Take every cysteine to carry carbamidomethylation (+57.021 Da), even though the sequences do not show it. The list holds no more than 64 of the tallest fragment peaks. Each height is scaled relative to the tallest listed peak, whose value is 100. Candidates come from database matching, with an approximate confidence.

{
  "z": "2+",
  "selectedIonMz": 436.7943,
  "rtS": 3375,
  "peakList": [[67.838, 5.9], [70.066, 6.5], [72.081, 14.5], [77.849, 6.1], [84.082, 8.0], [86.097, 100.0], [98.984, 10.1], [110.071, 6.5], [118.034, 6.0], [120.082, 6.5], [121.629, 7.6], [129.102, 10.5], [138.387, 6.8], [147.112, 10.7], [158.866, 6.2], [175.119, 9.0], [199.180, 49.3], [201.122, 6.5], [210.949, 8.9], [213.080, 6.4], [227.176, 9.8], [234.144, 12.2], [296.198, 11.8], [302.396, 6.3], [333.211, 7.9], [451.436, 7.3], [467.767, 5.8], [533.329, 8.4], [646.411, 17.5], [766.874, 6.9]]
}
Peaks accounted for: 72.081 -> imm(V), 84.082 -> imm(K-NH3), 86.097 -> imm(L/I), 129.102 -> y1-H2O, 147.112 -> y1, 199.180 -> a2, 201.122 -> int LS, 227.176 -> b2, 234.144 -> y2, 333.211 -> y3, 533.329 -> y5, 646.411 -> y6
Top candidate: LLLSLVSK
Confidence: 98%
Mods: none | Theoretical neutral mass: 871.5743 Da | Backbone bonds with an ion: 5 of 7 | Protein's organism: Aspergillus brasiliensis | Neutral mass: 871.574 Da | Order not fixed by the main ion series: S4-L5

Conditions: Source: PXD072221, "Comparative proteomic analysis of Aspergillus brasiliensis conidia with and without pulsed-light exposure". Sample origin: Aspergillus brasiliensis CBS 101740. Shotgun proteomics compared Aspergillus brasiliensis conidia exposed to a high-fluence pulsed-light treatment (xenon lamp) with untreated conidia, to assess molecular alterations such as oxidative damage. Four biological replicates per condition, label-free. The sample: strain: CBS 101740; material: conidia; treatment: untreated control; dose: 0 J/cm2. Peptides were generated by digestion with trypsin. Spectrometer: Q Exactive HF.